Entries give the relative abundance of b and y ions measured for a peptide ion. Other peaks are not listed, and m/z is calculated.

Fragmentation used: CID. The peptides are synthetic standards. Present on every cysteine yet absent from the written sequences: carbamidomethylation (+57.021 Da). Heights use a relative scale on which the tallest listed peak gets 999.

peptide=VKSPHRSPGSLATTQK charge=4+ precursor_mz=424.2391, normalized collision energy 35
#1 {573.82, 999} = b11++
#2 {406.56, 940} = b12+++
#3 {517.28, 936} = b10++
#4 {477.27, 824} = y4
#5 {382.88, 586} = b11+++
#6 {548.30, 574} = y5
#7 {609.34, 275} = b12++
#8 {376.22, 210} = y3
#9 {549.31, 201} = b5
#10 {345.19, 128} = b10+++
#11 {440.25, 116} = b13+++
#12 {489.60, 110} = y14+++
#13 {274.66, 108} = y5++
#14 {239.14, 100} = y4++
#15 {473.76, 94} = b9++
#16 {473.93, 94} = b14+++
#17 {532.29, 82} = y15+++
#18 {275.16, 75} = b5++
#19 {275.17, 75} = y2
#20 {331.20, 72} = y6++
#21 {228.17, 55} = b2
#22 {516.61, 43} = b15+++
#23 {460.58, 38} = y13+++
#24 {412.26, 35} = b4
#25 {661.39, 29} = y6
#26 {374.71, 28} = y7++
#27 {316.18, 25} = b9+++
#28 {659.86, 23} = b13++
#29 {495.27, 18} = y10++
#30 {315.20, 18} = b3
#31 {147.11, 16} = y1
#32 {353.21, 14} = b6++
#33 {403.22, 13} = y8++
#34 {445.25, 12} = b8++
#35 {297.17, 9} = b8+++
#36 {188.61, 7} = y3++
#37 {396.73, 6} = b7++
#38 {705.42, 4} = b6
#39 {641.85, 4} = y12++
#40 {733.89, 3} = y14++
#41 {805.44, 3} = y8
#42 {206.63, 1} = b4++
#43 {264.82, 1} = b7+++
#44 {889.50, 1} = b8
#45 {158.10, 1} = b3++
#46 {748.42, 1} = y7
#47 {946.52, 1} = b9
#48 {138.09, 1} = y2++
#49 {902.49, 1} = y9
#50 {792.45, 1} = b7

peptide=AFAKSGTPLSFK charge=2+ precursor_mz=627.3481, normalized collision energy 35
#1 {836.45, 999} = y8
#2 {518.30, 337} = y10++
#3 {749.42, 329} = y7
#4 {591.35, 287} = y5
#5 {482.78, 203} = y9++
#6 {1035.58, 137} = y10
#7 {964.55, 130} = y9
#8 {505.28, 105} = b5
#9 {1107.58, 85} = b11
#10 {663.35, 81} = b7
#11 {381.21, 74} = y3
#12 {290.15, 72} = b3
#13 {418.24, 71} = b4
#14 {960.51, 68} = b10
#15 {219.11, 64} = b2
#16 {873.48, 57} = b9
#17 {294.18, 55} = y2
#18 {692.40, 46} = y6
#19 {562.30, 28} = b6
#20 {375.21, 15} = y7++
#21 {494.30, 13} = y4
#22 {480.76, 12} = b10++
#23 {760.40, 11} = b8
#24 {437.25, 3} = b9++
#25 {332.18, 3} = b7++
#26 {1182.65, 1} = y11

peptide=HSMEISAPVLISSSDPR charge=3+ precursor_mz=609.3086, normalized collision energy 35
#1 {589.82, 999} = b11++
#2 {272.17, 542} = y2
#3 {533.27, 538} = b10++
#4 {648.29, 520} = y6
#5 {777.88, 428} = b15++
#6 {561.26, 384} = y5
#7 {474.23, 294} = y4
#8 {633.33, 252} = b12++
#9 {387.20, 226} = y3
#10 {756.33, 224} = b7
#11 {761.38, 205} = y7
#12 {535.80, 165} = y10++
#13 {1065.54, 152} = b10
#14 {720.36, 148} = b14++
#15 {598.27, 140} = b5
#16 {952.46, 112} = b9
#17 {476.73, 85} = b9++
#18 {571.31, 76} = y11++
#19 {1178.62, 65} = b11
#20 {874.46, 61} = y8
#21 {676.85, 59} = b13++
#22 {427.20, 56} = b8++
#23 {437.74, 50} = y8++
#24 {381.19, 45} = y7++
#25 {1070.58, 41} = y10
#26 {243.09, 34} = b4++
#27 {685.30, 31} = b6
#28 {487.27, 29} = y9++
#29 {973.53, 26} = y9
#30 {485.18, 26} = b4
#31 {801.41, 25} = y15++
#32 {853.39, 22} = b8
#33 {671.37, 14} = y13++
#34 {175.12, 14} = y1
#35 {844.93, 14} = y16++
#36 {356.14, 11} = b3
#37 {378.67, 10} = b7++
#38 {343.15, 9} = b6++
#39 {281.14, 6} = y5++
#40 {225.10, 6} = b2
#41 {194.10, 3} = y3++
#42 {1265.66, 1} = b12

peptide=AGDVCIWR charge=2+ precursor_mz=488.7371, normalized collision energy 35
#1 {634.31, 999} = y4
#2 {361.20, 395} = y2
#3 {244.09, 273} = b3
#4 {474.28, 244} = y3
#5 {343.16, 182} = b4
#6 {616.28, 177} = b6
#7 {733.38, 174} = y5
#8 {424.71, 127} = y6++
#9 {802.36, 92} = b7
#10 {848.41, 90} = y6
#11 {503.19, 86} = b5
#12 {453.22, 65} = y7++
#13 {175.12, 65} = y1
#14 {367.19, 51} = y5++
#15 {905.43, 35} = y7
#16 {317.66, 26} = y4++

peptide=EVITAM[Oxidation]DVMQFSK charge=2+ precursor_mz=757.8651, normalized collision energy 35
#1 {643.81, 999} = y11++
#2 {1173.53, 665} = y10
#3 {739.38, 584} = y6
#4 {1001.44, 501} = y8
#5 {587.27, 458} = y10++
#6 {640.31, 391} = y5
#7 {1072.48, 330} = y9
#8 {509.27, 290} = y4
#9 {854.41, 283} = y7
#10 {381.21, 255} = y3
#11 {1134.52, 159} = b10
#12 {1368.62, 147} = b12
#13 {693.34, 139} = y12++
#14 {1281.59, 134} = b11
#15 {875.42, 122} = b8
#16 {1006.46, 115} = b9
#17 {342.20, 91} = b3
#18 {1286.61, 86} = y11
#19 {234.14, 66} = y2
#20 {661.32, 61} = b6
#21 {501.23, 56} = y8++
#22 {514.29, 45} = b5
#23 {443.25, 42} = b4
#24 {229.12, 39} = b2
#25 {776.35, 30} = b7
#26 {536.74, 27} = y9++
#27 {1385.68, 22} = y12
#28 {370.19, 13} = y6++
#29 {427.71, 9} = y7++

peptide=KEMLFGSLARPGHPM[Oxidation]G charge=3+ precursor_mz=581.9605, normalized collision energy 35
#1 {712.88, 999} = b13++
#2 {320.13, 626} = y3
#3 {808.39, 588} = y15++
#4 {743.87, 394} = y14++
#5 {678.35, 102} = y13++
#6 {567.31, 89} = b10++
#7 {548.27, 83} = y11++
#8 {621.81, 74} = y12++
#9 {977.51, 65} = b9
#10 {611.26, 62} = y6
#11 {502.27, 54} = b4
#12 {489.26, 50} = b9++
#13 {223.07, 49} = y2
#14 {838.40, 49} = y8
#15 {761.40, 42} = b14++
#16 {767.36, 35} = y7
#17 {457.19, 28} = y4
#18 {384.18, 27} = y7++
#19 {476.25, 27} = y9++
#20 {519.76, 26} = y10++
#21 {649.34, 26} = b5
#22 {951.48, 25} = y9
#23 {258.14, 24} = b2
#24 {514.21, 19} = y5
#25 {706.36, 19} = b6
#26 {644.35, 19} = b12++
#27 {793.39, 17} = b7
#28 {906.48, 13} = b8
#29 {397.20, 12} = b7++
#30 {325.17, 11} = b5++
#31 {389.19, 11} = b3
#32 {195.10, 10} = b3++
#33 {1095.54, 8} = y11
#34 {306.13, 7} = y6++
#35 {229.10, 6} = y4++
#36 {1242.60, 4} = y12
#37 {1287.69, 3} = b12
#38 {1038.51, 3} = y10
#39 {1133.61, 1} = b10

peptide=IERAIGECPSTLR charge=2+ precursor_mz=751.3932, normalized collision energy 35
#1 {630.33, 999} = y11++
#2 {733.37, 757} = y6
#3 {919.43, 505} = y8
#4 {1103.55, 399} = y10
#5 {769.42, 385} = b7
#6 {1032.51, 211} = y9
#7 {929.45, 192} = b8
#8 {1327.67, 170} = b12
#9 {573.34, 165} = y5
#10 {399.24, 117} = b3
#11 {583.36, 73} = b5
#12 {1214.58, 71} = b11
#13 {862.41, 69} = y7
#14 {694.85, 69} = y12++
#15 {640.38, 56} = b6
#16 {1113.54, 55} = b10
#17 {470.27, 40} = b4
#18 {288.20, 28} = y2
#19 {513.76, 28} = b9++
#20 {243.13, 23} = b2
#21 {557.27, 22} = b10++
#22 {460.22, 19} = y8++
#23 {552.28, 17} = y10++
#24 {607.80, 16} = b11++
#25 {389.25, 12} = y3
#26 {465.23, 12} = b8++
#27 {476.28, 11} = y4
#28 {1026.50, 9} = b9
#29 {664.34, 9} = b12++
#30 {1259.65, 5} = y11
#31 {385.21, 3} = b7++
#32 {367.19, 2} = y6++
#33 {1388.70, 1} = y12

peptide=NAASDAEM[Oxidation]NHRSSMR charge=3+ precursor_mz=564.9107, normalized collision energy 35
#1 {754.32, 999} = y13++
#2 {718.80, 689} = y12++
#3 {675.29, 161} = y11++
#4 {617.77, 137} = y10++
#5 {186.09, 67} = b2
#6 {529.20, 58} = b10++
#7 {530.22, 52} = b6
#8 {257.12, 50} = b3
#9 {582.26, 33} = y9++
#10 {517.73, 27} = y8++
#11 {789.84, 25} = y14++
#12 {444.22, 24} = y7++
#13 {459.18, 18} = b5
#14 {773.38, 16} = y6
#15 {480.22, 15} = y4
#16 {344.16, 15} = b4
#17 {759.81, 13} = b14++
#18 {387.20, 12} = y6++
#19 {607.25, 11} = b11++
#20 {175.12, 9} = y1
#21 {659.26, 7} = b7
#22 {636.32, 7} = y5
#23 {393.19, 6} = y3
#24 {650.77, 6} = b12++
#25 {694.29, 6} = b13++
#26 {806.30, 5} = b8
#27 {887.43, 4} = y7
#28 {318.67, 3} = y5++
#29 {920.34, 2} = b9
#30 {197.10, 1} = y3++
#31 {1163.50, 1} = y9